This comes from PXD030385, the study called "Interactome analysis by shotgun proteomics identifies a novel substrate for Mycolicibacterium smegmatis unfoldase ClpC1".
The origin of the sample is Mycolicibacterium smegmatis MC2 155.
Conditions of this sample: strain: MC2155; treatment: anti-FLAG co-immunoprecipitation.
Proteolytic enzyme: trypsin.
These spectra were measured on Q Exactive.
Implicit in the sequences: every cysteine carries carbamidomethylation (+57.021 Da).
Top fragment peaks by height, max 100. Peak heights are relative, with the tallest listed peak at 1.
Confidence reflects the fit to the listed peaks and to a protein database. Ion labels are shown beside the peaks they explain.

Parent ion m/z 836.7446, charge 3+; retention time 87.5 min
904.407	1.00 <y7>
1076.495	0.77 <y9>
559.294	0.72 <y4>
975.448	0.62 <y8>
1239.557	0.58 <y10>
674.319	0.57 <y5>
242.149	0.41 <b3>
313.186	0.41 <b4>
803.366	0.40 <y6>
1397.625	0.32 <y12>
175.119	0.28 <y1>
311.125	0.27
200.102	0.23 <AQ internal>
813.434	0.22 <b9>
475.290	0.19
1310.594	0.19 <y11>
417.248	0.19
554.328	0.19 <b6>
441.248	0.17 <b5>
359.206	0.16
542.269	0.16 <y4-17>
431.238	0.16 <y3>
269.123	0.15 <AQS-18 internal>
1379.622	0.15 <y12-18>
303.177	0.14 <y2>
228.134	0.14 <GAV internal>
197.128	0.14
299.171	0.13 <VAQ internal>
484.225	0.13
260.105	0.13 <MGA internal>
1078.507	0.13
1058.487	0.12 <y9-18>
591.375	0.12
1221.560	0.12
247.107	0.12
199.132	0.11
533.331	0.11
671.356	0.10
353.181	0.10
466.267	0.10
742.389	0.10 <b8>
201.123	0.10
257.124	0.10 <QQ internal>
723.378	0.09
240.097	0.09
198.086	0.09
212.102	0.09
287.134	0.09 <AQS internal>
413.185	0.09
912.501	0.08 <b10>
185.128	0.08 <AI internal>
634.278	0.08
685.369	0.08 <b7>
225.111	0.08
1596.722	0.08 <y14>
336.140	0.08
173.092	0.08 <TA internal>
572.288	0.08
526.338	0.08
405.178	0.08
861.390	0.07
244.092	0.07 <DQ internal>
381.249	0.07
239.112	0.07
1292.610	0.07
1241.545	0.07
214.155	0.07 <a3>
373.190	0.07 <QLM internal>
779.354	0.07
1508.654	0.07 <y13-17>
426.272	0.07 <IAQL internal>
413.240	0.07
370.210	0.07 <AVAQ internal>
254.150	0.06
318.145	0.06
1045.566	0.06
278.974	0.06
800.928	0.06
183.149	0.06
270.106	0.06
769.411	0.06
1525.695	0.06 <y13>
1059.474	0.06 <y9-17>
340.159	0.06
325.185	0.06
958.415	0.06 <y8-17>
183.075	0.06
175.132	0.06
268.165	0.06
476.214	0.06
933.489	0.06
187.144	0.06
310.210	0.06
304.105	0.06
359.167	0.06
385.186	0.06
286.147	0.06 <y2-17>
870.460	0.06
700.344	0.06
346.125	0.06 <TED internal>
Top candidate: GAIAQLMGAVAQSAYTATEDQQQR (0.99)
Intensity explained: 67%; Cleavages seen: 21 of 23; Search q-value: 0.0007; Precursor neutral mass: 2507.212 Da; Residues whose order the peaks leave open: G1-I3